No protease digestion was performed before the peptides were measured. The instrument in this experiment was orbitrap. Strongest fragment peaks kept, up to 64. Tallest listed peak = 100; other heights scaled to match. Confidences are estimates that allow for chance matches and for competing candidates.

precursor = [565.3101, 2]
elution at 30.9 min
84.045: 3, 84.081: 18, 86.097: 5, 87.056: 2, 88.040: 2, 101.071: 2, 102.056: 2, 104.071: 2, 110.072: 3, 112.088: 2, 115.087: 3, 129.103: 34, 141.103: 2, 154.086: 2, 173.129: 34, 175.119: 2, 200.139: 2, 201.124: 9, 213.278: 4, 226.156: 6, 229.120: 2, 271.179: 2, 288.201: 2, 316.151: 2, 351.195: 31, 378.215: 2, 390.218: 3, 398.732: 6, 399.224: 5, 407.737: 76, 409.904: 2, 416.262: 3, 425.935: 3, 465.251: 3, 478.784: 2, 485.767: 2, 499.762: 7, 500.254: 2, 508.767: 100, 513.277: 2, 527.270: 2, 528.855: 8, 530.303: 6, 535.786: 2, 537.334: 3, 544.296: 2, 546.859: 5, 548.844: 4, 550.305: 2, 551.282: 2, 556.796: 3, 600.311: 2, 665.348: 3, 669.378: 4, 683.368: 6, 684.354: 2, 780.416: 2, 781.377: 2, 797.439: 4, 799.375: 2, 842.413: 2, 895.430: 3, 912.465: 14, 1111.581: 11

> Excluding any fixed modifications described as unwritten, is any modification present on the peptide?
No, none to report.

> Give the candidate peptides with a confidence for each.
- SLDQRNQRL, probability 99%

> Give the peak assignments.
288.201 = y2 | 416.262 = y3 | 530.303 = y4 | 407.737 = y6(2+) | 465.251 = y7(2+) | 201.124 = b2 | 316.151 = b3 | 600.311 = b5 | 842.413 = b7 | 499.762 = b8(2+) | 271.179 = y2-NH3 | 513.277 = y4-NH3 | 669.378 = y5-NH3 | 797.439 = y6-NH3 | 399.224 = y6-NH3(2+) | 912.465 = y7-NH3 | 173.129 = a2 | 556.796 = precursor-NH3(2+) | 527.270 = int QRNQ | 84.045 = immonium Q-NH3 | 86.097 = immonium L/I | 87.056 = immonium N | 88.040 = immonium D | 101.071 = immonium Q | 112.088 = immonium R-NH3

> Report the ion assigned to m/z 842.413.
Assignment for m/z 842.413: b7, i.e. the first 7 residues (SLDQRNQ), charge 1+.

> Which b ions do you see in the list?
b2, b3, b5, b7 and b8.

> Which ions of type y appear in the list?
y2, y3, y4, y6 and y7.

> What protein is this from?
COP9 signalosome complex subunit 7a (COPS7A, Q9UBW8), residues 144 to 152.